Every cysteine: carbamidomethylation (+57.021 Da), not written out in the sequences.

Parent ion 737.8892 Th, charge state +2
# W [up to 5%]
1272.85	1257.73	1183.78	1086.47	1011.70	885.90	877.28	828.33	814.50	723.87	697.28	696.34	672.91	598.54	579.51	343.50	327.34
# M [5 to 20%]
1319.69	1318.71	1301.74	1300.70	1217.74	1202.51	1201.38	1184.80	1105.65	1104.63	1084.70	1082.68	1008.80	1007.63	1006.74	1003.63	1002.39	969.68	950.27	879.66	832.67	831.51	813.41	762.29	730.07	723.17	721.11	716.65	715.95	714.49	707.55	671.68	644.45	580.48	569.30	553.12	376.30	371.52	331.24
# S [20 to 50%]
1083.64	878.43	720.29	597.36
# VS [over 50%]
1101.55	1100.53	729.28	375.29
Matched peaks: 375.29 -> y3; 644.45 -> y6; 878.43 -> y8; 1104.63 -> y10; 1217.74 -> y11; 1318.71 -> y12; 597.36 -> b5; 831.51 -> b7; 1100.53 -> b10; 1300.70 -> b12; 1086.47 -> y10-H2O; 579.51 -> b5-H2O; 580.48 -> b5-NH3; 813.41 -> b7-H2O; 1082.68 -> b10-H2O; 1083.64 -> b10-NH3; 569.30 -> a5; 729.28 -> precursor-H2O^2+; 376.30 -> y3 M+1; 598.54 -> b5 M+1; 832.67 -> b7 M+1; 1084.70 -> b10-NH3 M+1; 1101.55 -> b10 M+1; 1105.65 -> y10 M+1; 1301.74 -> b12 M+1; 1319.69 -> y12 M+1
Candidate sequences:
- RTLPEFSPGDTVR 99%
Molecular formula: C64H103N19O21
Theoretical neutral mass: 1473.7576 Da
Precursor mass error: +4.2 ppm
Explained intensity: 67%
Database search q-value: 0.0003
Neutral mass: 1473.764 Da
Stretches of unproven order: P4-E5, F6-S7, P8-D10, T11-V12

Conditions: Conditions of this sample: material: root nodule bacteroids. Protease: trypsin. Data were collected with CID fragmentation on LTQ Orbitrap. MS2 resolution: low (0.5 m/z tolerance).